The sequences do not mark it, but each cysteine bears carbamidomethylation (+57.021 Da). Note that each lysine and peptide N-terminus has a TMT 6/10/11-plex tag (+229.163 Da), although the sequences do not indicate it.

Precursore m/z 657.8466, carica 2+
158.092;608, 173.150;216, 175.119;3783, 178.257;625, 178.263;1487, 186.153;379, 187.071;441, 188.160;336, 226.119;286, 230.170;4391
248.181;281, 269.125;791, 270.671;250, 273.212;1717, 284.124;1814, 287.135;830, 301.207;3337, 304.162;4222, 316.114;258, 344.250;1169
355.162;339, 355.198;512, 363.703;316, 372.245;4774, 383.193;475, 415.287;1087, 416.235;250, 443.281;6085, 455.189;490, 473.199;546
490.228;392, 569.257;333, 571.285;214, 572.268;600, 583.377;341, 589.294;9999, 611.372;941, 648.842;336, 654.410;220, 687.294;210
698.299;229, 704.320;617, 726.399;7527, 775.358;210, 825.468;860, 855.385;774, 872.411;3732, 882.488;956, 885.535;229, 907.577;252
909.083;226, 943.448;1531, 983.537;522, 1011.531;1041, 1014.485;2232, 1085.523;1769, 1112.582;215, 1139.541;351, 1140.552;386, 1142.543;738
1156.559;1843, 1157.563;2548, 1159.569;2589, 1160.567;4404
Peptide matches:
1. AAAPADVGEER	0.99
PTMs: only the fixed ones; Error: +0.6 ppm; Protein: RNA methyltransferase (Mepce, A0A3L7HLY4); Residues: 80-90; Residues the ladder does not order: none
Fragment matches: 175.12: y1, 304.16: y2, 490.23: y4, 589.29: y5, 704.32: y6, 775.36: y7, 872.41: y8, 943.45: y9, 1014.49: y10, 301.21: b1, 372.25: b2, 443.28: b3, 611.37: b5, 726.40: b6, 825.47: b7, 882.49: b8, 1011.53: b9, 158.09: y1-17, 287.14: y2-17, 473.20: y4-17, 571.29: y5-18, 572.27: y5-17, 687.29: y6-17, 855.39: y8-17, 273.21: a1, 344.25: a2, 415.29: a3, 583.38: a5, 983.54: a9, 648.84: precursor-18(2+), 187.07: internal AD, 284.12: internal PAD, 316.11: internal GEE, 355.16: internal APAD, 383.19: internal PADV, 569.26: internal PADVGE, 230.17: tag ion

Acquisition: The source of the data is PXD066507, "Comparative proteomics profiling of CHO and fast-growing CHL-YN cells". The sample material stems from Cricetulus griseus. Recorded for this sample: tmt channels: CHO-K1-IgG cells, CHL-YN-IgG cells, lung tissue (triplicates); fraction: 23. Cleaved with trypsin. The instrument in this experiment was Orbitrap Fusion Lumos; ions were fragmented by HCD.